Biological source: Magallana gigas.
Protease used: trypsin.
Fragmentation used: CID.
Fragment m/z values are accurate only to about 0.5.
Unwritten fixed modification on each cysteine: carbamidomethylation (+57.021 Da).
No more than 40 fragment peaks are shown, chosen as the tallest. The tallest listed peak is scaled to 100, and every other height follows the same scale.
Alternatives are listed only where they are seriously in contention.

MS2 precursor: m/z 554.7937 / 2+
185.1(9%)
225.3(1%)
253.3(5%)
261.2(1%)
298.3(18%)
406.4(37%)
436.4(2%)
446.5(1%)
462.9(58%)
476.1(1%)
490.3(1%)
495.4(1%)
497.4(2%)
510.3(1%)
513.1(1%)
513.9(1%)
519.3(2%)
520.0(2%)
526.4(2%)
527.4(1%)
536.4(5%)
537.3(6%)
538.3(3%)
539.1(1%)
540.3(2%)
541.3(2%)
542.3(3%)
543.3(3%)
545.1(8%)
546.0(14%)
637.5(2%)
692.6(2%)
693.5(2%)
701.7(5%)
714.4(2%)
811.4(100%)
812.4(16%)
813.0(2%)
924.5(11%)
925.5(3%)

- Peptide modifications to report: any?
  Modifications to report: none.

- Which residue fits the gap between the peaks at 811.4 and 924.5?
  Gap: 113.1 | Match: leucine or isoleucine (L/I) | Residue mass: 113.1

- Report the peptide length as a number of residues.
  Its length is 9 residues.

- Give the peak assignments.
  y(6)+ at 811.4 | y(6)++ at 406.4 | y(7)+ +L at 924.5 | y(7)++ at 462.9 | y(8)++ +I at 519.3 | b(2)+ +AI at 185.1 | b(3)+ +L at 298.3 | prec-H2O++ at 546.0 | y(6)+ isotope at 812.4 | y(7)+ isotope at 925.5

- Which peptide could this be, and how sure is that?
  1. AILPYDFNR (confident, 99%)

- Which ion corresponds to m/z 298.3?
  That peak, m/z 298.3, is b(3)+: the first 3 residues (AIL), charge 1+.

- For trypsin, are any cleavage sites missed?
  No missed cleavages.

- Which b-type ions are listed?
  b2 and b3.